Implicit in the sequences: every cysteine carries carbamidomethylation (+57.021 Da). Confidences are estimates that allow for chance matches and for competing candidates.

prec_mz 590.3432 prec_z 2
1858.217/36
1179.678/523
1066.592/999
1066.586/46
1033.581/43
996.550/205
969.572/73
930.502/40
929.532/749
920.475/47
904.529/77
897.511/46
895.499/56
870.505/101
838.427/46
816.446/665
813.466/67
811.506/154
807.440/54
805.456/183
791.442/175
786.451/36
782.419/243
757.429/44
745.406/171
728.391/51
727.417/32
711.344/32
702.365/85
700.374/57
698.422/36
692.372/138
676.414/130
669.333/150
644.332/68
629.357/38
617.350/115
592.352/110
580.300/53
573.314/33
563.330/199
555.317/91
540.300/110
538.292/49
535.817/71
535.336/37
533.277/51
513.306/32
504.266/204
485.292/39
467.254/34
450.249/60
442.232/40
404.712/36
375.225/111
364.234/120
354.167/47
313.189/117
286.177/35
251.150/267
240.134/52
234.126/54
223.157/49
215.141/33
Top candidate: IHLAQLEVEK (almost certain, 99%)
Calculated monoisotopic mass: 1178.6659 Da
Intensity explained: 61%
Precursor neutral mass: 1178.672 Da
Order not fixed by the main ion series: E9-K10
Peak identities: 375.225 [y3], 504.266 [y4], 617.350 [y5], 745.406 [y6], 816.446 [y7], 929.532 [y8], 1066.592 [y9], 251.150 [b2], 364.234 [b3], 563.330 [b5], 676.414 [b6], 805.456 [b7], 904.529 [b8], 223.157 [a2], 535.336 [a5], 1179.678 [prec], 313.189 [internal LAQ], 442.232 [internal AQLE], 450.249 [internal HLAQ]

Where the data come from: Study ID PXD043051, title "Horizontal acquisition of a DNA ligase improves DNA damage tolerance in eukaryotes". The sample under study is from Adineta vaga. Conditions of this sample: material: whole animal soluble protein extract. Protease: trypsin. Measurements were performed with timsTOF Pro as the instrument.